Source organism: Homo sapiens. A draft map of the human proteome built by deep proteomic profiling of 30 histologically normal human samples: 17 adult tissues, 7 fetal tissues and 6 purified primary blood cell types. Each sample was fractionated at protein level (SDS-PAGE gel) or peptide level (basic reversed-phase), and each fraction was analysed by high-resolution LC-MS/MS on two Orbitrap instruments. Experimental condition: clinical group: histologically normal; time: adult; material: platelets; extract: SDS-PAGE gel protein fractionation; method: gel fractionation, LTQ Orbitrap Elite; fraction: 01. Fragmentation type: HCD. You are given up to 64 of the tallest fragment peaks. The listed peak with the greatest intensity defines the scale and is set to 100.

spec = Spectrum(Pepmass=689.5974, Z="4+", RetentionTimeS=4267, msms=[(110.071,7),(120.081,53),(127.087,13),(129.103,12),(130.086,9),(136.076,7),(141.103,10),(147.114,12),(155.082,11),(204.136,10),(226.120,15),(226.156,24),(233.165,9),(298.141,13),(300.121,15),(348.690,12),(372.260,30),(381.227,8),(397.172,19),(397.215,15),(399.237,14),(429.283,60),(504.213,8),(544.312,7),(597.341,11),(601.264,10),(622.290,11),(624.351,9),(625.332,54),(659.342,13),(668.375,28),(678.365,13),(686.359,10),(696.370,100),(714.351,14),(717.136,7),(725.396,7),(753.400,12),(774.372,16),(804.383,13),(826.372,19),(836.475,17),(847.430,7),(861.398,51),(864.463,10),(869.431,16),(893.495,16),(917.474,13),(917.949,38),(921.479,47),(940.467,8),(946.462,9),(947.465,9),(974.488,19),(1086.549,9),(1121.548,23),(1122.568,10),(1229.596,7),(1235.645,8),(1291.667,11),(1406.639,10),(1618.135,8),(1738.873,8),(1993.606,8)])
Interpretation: ERIPEAPAGPPSDFGLFLSDDDPKKG [near certain]
Modified residues: none
Molecular formula: C123H187N31O41
Calculated mass: 2754.3501 Da
From protein: Talin-1 (TLN1, Q9Y490)
Residues: 34-59
Protein's organism: Homo sapiens
Observed mass: 2754.360 Da
Residues the ladder does not order: E1-I3, P4-E5, P11-F14, G15-L16, P23-K24, K25-G26
Marked peaks: 120.08 imm F, 127.09 GP-CO internal, 155.08 GP internal, 204.14 y2, 226.12 PAG internal, 226.16 PK internal, 298.14 PEA internal, 300.12 PSD internal, 348.69 b6 2+, 381.23 b3-H2O, 397.17 PPSD internal, 397.22 b7 2+, 399.24 b3, 429.28 y4, 504.21 PSDFG internal, 544.31 y5, 597.34 a5, 601.26 PPSDFG internal, 625.33 b5, 659.34 y6, 668.38 a6, 678.37 b6-H2O, 696.37 b6, 774.37 y7, 847.43 b8-NH3, 861.40 y8, 864.46 b8, 869.43 y16 2+, 917.95 y17 2+, 921.48 b9, 946.46 y18 2+, 974.49 y9, 1121.55 y10, 1291.67 y12